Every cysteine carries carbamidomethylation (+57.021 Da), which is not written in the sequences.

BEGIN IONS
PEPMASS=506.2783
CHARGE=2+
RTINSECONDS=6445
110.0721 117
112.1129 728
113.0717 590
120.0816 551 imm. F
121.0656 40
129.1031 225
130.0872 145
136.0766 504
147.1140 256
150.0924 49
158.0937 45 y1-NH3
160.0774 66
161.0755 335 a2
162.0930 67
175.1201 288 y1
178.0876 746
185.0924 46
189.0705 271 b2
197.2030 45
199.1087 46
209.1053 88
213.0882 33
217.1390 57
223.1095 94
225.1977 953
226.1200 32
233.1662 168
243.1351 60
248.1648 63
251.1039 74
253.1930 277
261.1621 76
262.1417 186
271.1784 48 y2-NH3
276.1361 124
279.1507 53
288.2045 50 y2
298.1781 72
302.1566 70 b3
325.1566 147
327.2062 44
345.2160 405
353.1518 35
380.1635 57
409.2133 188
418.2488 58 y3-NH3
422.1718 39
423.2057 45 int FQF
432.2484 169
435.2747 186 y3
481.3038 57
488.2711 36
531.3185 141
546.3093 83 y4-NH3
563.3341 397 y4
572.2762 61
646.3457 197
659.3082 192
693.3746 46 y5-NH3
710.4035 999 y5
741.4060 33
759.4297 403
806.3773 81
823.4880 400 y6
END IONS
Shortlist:
1. GMIFQFIR (confidence 99%)
Mods: none
Elemental formula: C48H74N12O10S
Error: +4.8 ppm
Share of listed intensity explained: 32%
Neutral mass: 1010.542 Da
Stretches of unproven order: G1-M2

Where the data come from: Species sampled: Bombyx mori. Sample conditions: material: whole animal; time: egg, freshly laid (white); stage: egg. Proteins were subjected to digestion with trypsin. Which instrument and fragmentation? Orbitrap Exploris 480 and HCD.